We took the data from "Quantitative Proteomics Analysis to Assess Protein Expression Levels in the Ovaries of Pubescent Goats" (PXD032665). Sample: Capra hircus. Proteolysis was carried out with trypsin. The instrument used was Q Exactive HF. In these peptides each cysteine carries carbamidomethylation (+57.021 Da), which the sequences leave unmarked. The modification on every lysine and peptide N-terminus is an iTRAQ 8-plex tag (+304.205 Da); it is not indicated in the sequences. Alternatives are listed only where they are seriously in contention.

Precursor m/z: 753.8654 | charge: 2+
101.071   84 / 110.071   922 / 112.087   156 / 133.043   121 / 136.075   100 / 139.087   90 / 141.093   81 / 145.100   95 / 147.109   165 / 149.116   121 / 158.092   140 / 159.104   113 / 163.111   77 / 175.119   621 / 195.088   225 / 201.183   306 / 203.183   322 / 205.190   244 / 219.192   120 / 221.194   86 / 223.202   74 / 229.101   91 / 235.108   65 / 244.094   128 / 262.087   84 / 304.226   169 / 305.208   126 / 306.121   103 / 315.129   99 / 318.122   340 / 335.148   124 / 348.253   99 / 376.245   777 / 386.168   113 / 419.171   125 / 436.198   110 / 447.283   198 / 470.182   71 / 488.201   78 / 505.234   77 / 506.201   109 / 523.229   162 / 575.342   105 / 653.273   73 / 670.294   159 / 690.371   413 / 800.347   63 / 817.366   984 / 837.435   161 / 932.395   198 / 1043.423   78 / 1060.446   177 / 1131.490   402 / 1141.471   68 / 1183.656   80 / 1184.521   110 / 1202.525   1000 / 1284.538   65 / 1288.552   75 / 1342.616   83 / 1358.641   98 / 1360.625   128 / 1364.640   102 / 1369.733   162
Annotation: 175.119 [y1], 335.148 [y2], 436.198 [y3], 523.229 [y4], 670.294 [y5], 817.366 [y6], 932.395 [y7], 1060.446 [y8], 1131.490 [y9], 376.245 [b1], 447.283 [b2], 575.342 [b3], 690.371 [b4], 837.435 [b5], 158.092 [y1-NH3], 318.122 [y2-NH3], 419.171 [y3-NH3], 506.201 [y4-NH3], 653.273 [y5-NH3], 800.347 [y6-NH3], 1043.423 [y8-NH3], 348.253 [a1], 235.108 [internal FS], 244.094 [internal QD], 262.087 [internal TC], 315.129 [internal AQD], 101.071 [immonium Q], 112.087 [immonium R-NH3], 133.043 [immonium C(cam)]
Likeliest peptide: AAQDFFSTCR
Certainty: 0.99
Close rivals: none
Modified residues: only the fixed ones
Monoisotopic mass: 1505.7240 Da
Mass error: -5.1 ppm
Intensity explained: 52%
Cleavages seen: 9 of 9
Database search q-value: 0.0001
Source protein: Uroporphyrinogen decarboxylase (UROD, A0A452G949)
Organism: Capra hircus
Precursor neutral mass: 1505.716 Da
Order taken from the database: none